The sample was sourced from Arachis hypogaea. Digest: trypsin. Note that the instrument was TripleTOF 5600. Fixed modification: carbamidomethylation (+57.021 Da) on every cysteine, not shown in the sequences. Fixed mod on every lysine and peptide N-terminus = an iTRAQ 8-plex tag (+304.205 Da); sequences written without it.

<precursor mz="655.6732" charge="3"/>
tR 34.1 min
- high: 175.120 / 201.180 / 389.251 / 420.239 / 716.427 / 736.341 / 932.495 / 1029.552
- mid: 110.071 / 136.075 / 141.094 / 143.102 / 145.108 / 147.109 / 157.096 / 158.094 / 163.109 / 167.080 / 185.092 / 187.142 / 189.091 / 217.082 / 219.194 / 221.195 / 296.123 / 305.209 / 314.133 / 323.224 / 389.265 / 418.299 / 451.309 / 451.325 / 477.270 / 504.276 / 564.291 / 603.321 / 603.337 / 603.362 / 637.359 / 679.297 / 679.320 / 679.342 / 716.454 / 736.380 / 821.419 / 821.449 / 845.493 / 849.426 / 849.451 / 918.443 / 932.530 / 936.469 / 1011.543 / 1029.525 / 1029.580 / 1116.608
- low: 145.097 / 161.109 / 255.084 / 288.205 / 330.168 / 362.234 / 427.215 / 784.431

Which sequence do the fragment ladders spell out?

The precursor ion at m/z 655.6732 carries charge 3+, so its neutral mass is 1963.998 Da.

y series read C-terminus first; origin at water plus a proton (19.018):
y1 175.120: +156.102 = R
y2 288.205: +113.085 = L/I
y3 389.251: +101.046 = T
y4 504.276: +115.025 = D
y5 603.337: +99.061 = V
y6 716.427: +113.090 = L/I
y8 932.495: +216.068 = a gap (could be D + T, or E + S, in either order)
y9 1029.552: +97.057 = P
Going from the last y ion to the whole peptide (MH+): 935.45 = an unassigned stretch

b ladder as read from the N-terminus, with a proton (1.007) as the base:
b1 420.239: +419.232 = D with the terminal +304.21
b2 477.270: +57.031 = G
b3 564.291: +87.021 = S
b4 679.320: +115.029 = D
b5 736.341: +57.021 = G
b6 849.426: +113.085 = L/I
b7 936.469: +87.043 = S

Putting the steps together: DGSDGLSP{216.068}LVDTLR. This is not a full sequence. I and L are not distinguished.

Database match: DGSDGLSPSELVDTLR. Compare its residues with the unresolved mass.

Gap 216.068 -> SE (216.075)
Total: 1964.001 Da calculated, 1963.998 Da from the precursor.

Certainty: almost certain, 99%
Assigned peaks: 736.341: b5 | 420.239: b1 | 1029.552: y9 | 932.495: y8 | 175.120: y1 | 389.251: y3 | 716.427: y6 | 679.320: b4 | 936.469: b7 | 504.276: y4 | 314.133: internal PSE | 918.443: b7-18 | 603.337: y5 | 185.092: internal SP | 477.270: b2 | 167.080: internal SP-18 | 157.096: internal SP-28 | 158.094: y1-17 | 849.426: b6 | 296.123: internal PSE-18 | 736.380: y14-17^2 | 217.082: internal SE | 564.291: b3 | 1011.543: y9-18 | 1116.608: y10 | 288.205: y2 | 330.168: internal SEL | 427.215: internal PSEL